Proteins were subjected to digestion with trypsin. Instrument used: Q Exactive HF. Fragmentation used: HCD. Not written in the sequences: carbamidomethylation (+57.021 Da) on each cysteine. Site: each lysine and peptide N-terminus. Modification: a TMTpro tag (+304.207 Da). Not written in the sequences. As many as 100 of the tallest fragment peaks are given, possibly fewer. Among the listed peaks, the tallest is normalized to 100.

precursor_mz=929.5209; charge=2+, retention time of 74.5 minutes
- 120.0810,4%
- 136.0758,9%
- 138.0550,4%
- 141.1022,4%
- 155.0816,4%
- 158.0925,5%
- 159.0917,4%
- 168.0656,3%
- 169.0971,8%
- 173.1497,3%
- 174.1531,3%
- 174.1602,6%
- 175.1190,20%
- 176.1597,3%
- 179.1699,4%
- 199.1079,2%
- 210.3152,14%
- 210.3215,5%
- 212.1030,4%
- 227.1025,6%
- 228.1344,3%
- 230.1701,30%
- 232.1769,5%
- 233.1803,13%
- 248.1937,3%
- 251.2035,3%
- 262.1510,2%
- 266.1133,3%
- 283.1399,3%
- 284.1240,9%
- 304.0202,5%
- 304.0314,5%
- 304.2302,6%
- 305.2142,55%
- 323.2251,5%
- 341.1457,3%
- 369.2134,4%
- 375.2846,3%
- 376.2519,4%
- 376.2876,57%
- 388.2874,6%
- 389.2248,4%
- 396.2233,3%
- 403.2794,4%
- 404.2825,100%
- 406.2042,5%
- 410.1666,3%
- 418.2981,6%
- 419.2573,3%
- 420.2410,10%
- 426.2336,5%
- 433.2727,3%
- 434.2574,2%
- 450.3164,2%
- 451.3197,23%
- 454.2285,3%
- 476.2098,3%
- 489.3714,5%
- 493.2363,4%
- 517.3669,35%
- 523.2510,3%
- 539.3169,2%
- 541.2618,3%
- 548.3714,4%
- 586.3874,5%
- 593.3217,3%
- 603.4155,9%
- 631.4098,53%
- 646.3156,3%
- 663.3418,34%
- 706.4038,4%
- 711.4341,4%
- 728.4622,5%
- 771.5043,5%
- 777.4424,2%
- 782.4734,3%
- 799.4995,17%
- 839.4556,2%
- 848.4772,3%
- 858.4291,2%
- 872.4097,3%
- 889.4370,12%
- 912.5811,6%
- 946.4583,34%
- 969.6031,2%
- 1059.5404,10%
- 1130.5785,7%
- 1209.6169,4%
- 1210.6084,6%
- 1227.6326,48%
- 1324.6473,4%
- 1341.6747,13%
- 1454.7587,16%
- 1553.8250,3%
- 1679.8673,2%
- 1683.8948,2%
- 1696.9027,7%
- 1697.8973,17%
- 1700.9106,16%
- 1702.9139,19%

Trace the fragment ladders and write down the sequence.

The precursor has m/z 929.5209 and charge 2+, which gives a neutral mass of 1857.027 Da.

y series from the C-terminal end, starting value H2O + H+ (19.018):
y1 175.1190: +156.1012 = R
y2 262.1510: +87.0320 = S
y4 406.2042: +144.0532 = a gap that may be G + S (this step gives no order)
y5 493.2363: +87.0321 = S
y7 663.3418: +170.1055 = a gap that may be A + V, or G + L/I (this step gives no order)
y9 889.4370: +226.0952 = a gap that may be E + P (this step gives no order)
y10 946.4583: +57.0213 = G
y11 1059.5404: +113.0821 = L/I
y12 1130.5785: +71.0381 = A
y13 1227.6326: +97.0541 = P
y14 1341.6747: +114.0421 = N
y15 1454.7587: +113.0840 = L/I
MH+ - last y ion: 403.28 = V with the terminal +304.21

The b series is read from the N-terminus and starts from a proton (1.007):
b1 404.2825: +403.2752 = V with the terminal +304.21
b2 517.3669: +113.0844 = L/I
b3 631.4098: +114.0429 = N
b4 728.4622: +97.0524 = P
b5 799.4995: +71.0373 = A
b6 912.5811: +113.0816 = L/I
b7 969.6031: +57.0220 = G

These singly charged ions give only part of the sequence: VLNPALG<gap 226.0952><gap 170.1055>S<gap 144.0532>SR. Read L as L or I.

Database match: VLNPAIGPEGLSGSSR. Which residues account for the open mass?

PE accounts for the 226.0952 gap (calc. 226.095).
GL accounts for the 170.1055 gap (calc. 170.106).
GS accounts for the 144.0532 gap (calc. 144.053).
The peptide's calculated mass is 1857.028 Da.

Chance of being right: 0.99
Peak assignments:
141.1022 int. PA-CO
155.0816 int. GP
158.0925 y1-NH3+
169.0971 int. PA
175.1190 y1+
199.1079 int. PE-CO
212.1030 int. NP
227.1025 int. PE
228.1344 int. LN
262.1510 y2+
266.1133 int. GPE-H2O
283.1399 int. NPA
284.1240 int. GPE
305.2142 intact tag
341.1457 int. GPEG
376.2876 a1+
396.2233 int. LNPA
404.2825 b1+
406.2042 y4+
476.2098 y5-NH3+
489.3714 a2+
493.2363 y5+
517.3669 b2+
541.2618 int. PEGLSG
603.4155 a3+
631.4098 b3+
646.3156 y7-NH3+
663.3418 y7+
711.4341 b4-NH3+
728.4622 b4+
771.5043 a5+
782.4734 b5-NH3+
799.4995 b5+
872.4097 y9-NH3+
889.4370 y9+
912.5811 b6+
946.4583 y10+
969.6031 b7+
1059.5404 y11+
1130.5785 y12+
1209.6169 y13-H2O+
1210.6084 y13-NH3+
1227.6326 y13+
1324.6473 y14-NH3+
1341.6747 y14+
1454.7587 y15+